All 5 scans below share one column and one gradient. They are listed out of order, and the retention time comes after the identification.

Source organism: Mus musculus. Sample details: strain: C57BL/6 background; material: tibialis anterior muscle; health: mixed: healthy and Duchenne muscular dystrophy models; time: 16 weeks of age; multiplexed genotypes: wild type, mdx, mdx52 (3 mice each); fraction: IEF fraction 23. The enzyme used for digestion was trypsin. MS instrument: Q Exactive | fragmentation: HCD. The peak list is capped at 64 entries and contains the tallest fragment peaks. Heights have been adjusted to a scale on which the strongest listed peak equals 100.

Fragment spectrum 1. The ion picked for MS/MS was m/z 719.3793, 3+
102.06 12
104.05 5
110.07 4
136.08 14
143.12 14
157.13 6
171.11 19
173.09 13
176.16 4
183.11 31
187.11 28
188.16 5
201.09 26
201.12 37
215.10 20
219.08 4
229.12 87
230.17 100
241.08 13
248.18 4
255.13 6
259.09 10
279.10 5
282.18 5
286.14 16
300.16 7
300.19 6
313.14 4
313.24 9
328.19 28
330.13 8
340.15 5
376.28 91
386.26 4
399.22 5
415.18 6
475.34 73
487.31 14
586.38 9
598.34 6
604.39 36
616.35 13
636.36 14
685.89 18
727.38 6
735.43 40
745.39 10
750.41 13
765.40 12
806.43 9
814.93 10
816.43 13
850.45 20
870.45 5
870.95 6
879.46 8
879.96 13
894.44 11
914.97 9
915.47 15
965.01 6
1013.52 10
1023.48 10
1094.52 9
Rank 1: IDVAEEEK[TMT6plex]YDMEVK[TMT6plex]
Estimated confidence: almost certain
Labelled peaks: 102.06 -> E immonium, 104.05 -> M immonium, 136.08 -> Y immonium, 143.12 -> internal VA-CO, 171.11 -> internal VA, 173.09 -> internal AE-CO, 187.11 -> internal DV-CO, 201.09 -> internal AE, 201.12 -> a2, 215.10 -> internal DV, 229.12 -> b2, 230.17 -> tag ion, 241.08 -> internal EE-H2O, 259.09 -> internal EE, 279.10 -> internal YD, 286.14 -> internal DVA, 300.16 -> internal VAE, 300.19 -> a3, 328.19 -> b3, 330.13 -> internal AEE, 376.28 -> y1, 399.22 -> b4, 415.18 -> internal DVAE, 475.34 -> y2, 487.31 -> internal EK[TMT6plex], 586.38 -> y3-H2O, 598.34 -> internal EEK[TMT6plex]-H2O, 604.39 -> y3, 616.35 -> internal EEK[TMT6plex], 636.36 -> internal K[TMT6plex]YD, 685.89 -> y7++, 735.43 -> y4, 745.39 -> internal EEEK[TMT6plex], 750.41 -> y8++, 765.40 -> internal EK[TMT6plex]YD, 806.43 -> y9-NH3++, 814.93 -> y9++, 850.45 -> y5, 870.45 -> y10-H2O++, 870.95 -> y10-H2O++ isotope, 879.46 -> y10++, 879.96 -> y10++ isotope, 914.97 -> y11++, 915.47 -> y11++ isotope, 1013.52 -> y6
Recorded at 42.6 min

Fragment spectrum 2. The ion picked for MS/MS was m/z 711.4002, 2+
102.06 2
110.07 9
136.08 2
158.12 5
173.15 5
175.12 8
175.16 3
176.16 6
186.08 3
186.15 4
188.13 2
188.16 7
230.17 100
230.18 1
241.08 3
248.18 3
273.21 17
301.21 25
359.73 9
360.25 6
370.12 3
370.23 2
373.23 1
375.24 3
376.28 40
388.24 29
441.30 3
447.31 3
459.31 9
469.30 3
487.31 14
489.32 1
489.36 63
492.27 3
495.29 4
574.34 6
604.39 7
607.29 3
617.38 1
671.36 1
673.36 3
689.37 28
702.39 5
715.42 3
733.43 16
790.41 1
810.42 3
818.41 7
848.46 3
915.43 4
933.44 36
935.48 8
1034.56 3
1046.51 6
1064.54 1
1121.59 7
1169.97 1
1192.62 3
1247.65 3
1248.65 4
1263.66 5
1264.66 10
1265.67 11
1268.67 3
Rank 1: [TMT6plex]-ASVSDEDLK[TMT6plex]
Estimated confidence: almost certain
Labelled peaks: 102.06 -> E immonium, 230.17 -> tag ion, 273.21 -> a1, 301.21 -> b1, 360.25 -> a2, 370.23 -> b2-H2O, 376.28 -> y1, 388.24 -> b2, 459.31 -> a3, 469.30 -> b3-H2O, 487.31 -> b3, 489.36 -> y2, 574.34 -> b4, 604.39 -> y3, 671.36 -> b5-H2O, 689.37 -> b5, 702.39 -> precursor-H2O++, 715.42 -> y4-H2O, 733.43 -> y4, 790.41 -> a6, 818.41 -> b6, 848.46 -> y5, 915.43 -> b7-H2O, 933.44 -> b7, 935.48 -> y6, 1034.56 -> y7, 1046.51 -> b8, 1121.59 -> y8
Recorded at 34.8 min

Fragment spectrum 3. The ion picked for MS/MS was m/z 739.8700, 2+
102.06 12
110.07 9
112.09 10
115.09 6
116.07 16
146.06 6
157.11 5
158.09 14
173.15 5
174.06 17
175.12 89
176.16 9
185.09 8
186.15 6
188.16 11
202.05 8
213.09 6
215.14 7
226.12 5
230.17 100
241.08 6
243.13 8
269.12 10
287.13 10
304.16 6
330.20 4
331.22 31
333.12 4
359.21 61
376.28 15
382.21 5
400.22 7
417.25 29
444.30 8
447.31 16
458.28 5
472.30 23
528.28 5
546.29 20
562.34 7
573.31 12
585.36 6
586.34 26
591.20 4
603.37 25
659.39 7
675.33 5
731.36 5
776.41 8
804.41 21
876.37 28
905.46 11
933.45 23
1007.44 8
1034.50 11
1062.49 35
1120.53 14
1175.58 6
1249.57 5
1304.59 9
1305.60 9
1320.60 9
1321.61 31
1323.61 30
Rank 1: [TMT6plex]-EINW[Dioxidation]EELER
Estimated confidence: highly likely
Labelled peaks: 102.06 -> E immonium, 112.09 -> R-NH3 immonium, 157.11 -> y1-H2O, 158.09 -> y1-NH3, 175.12 -> y1, 215.14 -> internal EL-CO, 230.17 -> tag ion, 243.13 -> internal EL, 287.13 -> y2-NH3, 304.16 -> y2, 331.22 -> a1, 333.12 -> internal NW[Dioxidation], 359.21 -> b1, 400.22 -> y3-NH3, 417.25 -> y3, 444.30 -> a2, 472.30 -> b2, 528.28 -> y4-H2O, 546.29 -> y4, 586.34 -> b3, 591.20 -> internal NW[Dioxidation]EE, 675.33 -> y5, 731.36 -> precursor-NH3++, 776.41 -> a4, 804.41 -> b4, 876.37 -> y6-NH3, 905.46 -> a5, 933.45 -> b5, 1007.44 -> y7, 1034.50 -> a6, 1062.49 -> b6, 1120.53 -> y8, 1175.58 -> b7
Recorded at 45.4 min

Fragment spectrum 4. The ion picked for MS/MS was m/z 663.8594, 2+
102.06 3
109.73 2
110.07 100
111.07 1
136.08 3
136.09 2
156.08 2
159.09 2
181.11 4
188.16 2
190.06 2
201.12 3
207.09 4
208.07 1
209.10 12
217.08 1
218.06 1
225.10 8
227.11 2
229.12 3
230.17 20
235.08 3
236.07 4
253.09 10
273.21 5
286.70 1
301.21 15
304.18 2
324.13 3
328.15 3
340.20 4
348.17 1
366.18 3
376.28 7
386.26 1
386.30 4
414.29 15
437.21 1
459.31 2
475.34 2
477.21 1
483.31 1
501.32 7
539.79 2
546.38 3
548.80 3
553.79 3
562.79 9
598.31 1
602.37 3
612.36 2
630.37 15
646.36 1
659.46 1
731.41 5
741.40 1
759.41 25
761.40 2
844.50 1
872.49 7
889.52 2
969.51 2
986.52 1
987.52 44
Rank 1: [TMT6plex]-AISEELDHAL
Estimated confidence: almost certain
Labelled peaks: 102.06 -> E immonium, 110.07 -> H immonium, 181.11 -> internal HA-CO, 201.12 -> internal IS, 209.10 -> internal HA, 217.08 -> internal SE, 225.10 -> internal DH-CO, 229.12 -> internal LD, 230.17 -> tag ion, 253.09 -> internal DH, 273.21 -> a1, 301.21 -> b1, 324.13 -> internal DHA, 340.20 -> y3, 366.18 -> internal LDH, 386.30 -> a2, 414.29 -> b2, 437.21 -> y4-H2O, 483.31 -> b3-H2O, 501.32 -> b3, 553.79 -> b8-H2O++, 562.79 -> b8++, 598.31 -> b9++, 602.37 -> a4, 612.36 -> b4-H2O, 630.37 -> b4, 731.41 -> a5, 741.40 -> b5-H2O, 759.41 -> b5, 844.50 -> a6, 872.49 -> b6, 969.51 -> b7-H2O, 987.52 -> b7
Recorded at 48.9 min

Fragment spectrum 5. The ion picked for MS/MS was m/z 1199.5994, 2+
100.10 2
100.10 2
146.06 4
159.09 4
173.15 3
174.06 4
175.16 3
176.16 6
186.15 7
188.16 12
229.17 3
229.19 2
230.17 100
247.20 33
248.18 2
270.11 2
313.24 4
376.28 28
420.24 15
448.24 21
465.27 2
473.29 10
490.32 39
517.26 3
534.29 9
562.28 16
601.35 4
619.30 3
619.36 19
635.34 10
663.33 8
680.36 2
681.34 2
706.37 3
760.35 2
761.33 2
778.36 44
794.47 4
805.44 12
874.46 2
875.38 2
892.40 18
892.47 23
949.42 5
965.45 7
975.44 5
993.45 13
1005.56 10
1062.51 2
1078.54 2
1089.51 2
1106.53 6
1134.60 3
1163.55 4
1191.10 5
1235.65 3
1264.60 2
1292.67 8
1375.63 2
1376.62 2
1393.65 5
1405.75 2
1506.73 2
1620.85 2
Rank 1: [TMT6plex]-W[Dioxidation]NTDNTLGTEISWENK[TMT6plex]
Estimated confidence: highly likely
Labelled peaks: 159.09 -> W immonium, 230.17 -> tag ion, 376.28 -> y1, 420.24 -> a1, 448.24 -> b1, 473.29 -> y2-NH3, 490.32 -> y2, 534.29 -> a2, 562.28 -> b2, 601.35 -> y3-H2O, 619.36 -> y3, 635.34 -> a3, 663.33 -> b3, 760.35 -> b4-H2O, 761.33 -> b4-NH3, 778.36 -> b4, 805.44 -> y4, 874.46 -> y5-H2O, 875.38 -> b5-NH3, 892.40 -> b5, 892.47 -> y5, 965.45 -> a6, 975.44 -> b6-H2O, 993.45 -> b6, 1005.56 -> y6, 1078.54 -> a7, 1089.51 -> b7-NH3, 1106.53 -> b7, 1134.60 -> y7, 1163.55 -> b8, 1191.10 -> precursor-NH3++, 1235.65 -> y8, 1264.60 -> b9, 1292.67 -> y9, 1375.63 -> b10-H2O, 1376.62 -> b10-NH3, 1393.65 -> b10, 1405.75 -> y10, 1506.73 -> b11, 1620.85 -> y12
Recorded at 52.6 min